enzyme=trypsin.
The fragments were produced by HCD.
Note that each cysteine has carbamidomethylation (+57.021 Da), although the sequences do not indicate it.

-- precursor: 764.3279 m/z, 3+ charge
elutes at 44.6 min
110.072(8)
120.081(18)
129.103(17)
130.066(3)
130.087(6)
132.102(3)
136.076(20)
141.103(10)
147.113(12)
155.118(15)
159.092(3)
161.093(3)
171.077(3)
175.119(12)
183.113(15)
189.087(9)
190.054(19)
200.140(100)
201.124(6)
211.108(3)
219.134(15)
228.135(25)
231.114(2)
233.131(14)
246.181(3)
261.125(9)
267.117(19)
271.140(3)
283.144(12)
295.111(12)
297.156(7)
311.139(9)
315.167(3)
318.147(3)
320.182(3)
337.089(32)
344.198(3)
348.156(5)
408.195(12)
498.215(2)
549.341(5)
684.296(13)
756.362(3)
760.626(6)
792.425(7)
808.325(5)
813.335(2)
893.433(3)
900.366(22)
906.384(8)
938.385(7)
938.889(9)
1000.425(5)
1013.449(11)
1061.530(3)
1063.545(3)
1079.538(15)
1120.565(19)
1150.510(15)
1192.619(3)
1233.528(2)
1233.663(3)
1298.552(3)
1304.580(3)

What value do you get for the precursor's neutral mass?
2289.962 Da = 3 × (m/z − 1.00728).

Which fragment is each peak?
[(175.119, "y1 +R"), (498.215, "y3 +YC"), (684.296, "y4 +W"), (813.335, "y5 +E"), (900.366, "y6 +S"), (1013.449, "y7 +L"), (1150.510, "y8 +H"), (808.325, "y12²⁺"), (938.385, "y14²⁺ +PY"), (228.135, "b2 +NI"), (315.167, "b3 +S"), (1304.580, "y10-CH4SO"), (906.384, "y14-CH4SO²⁺"), (211.108, "b2-NH3"), (297.156, "b3-H2O"), (200.140, "a2"), (348.156, "int(PYS)"), (110.072, "immonium H"), (136.076, "immonium Y"), (159.092, "immonium W"), (938.889, "y14²⁺ iso1")]

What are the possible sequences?
#1 NISTPYSCAM[+15.9949]HLSEWYCR - very high, 99%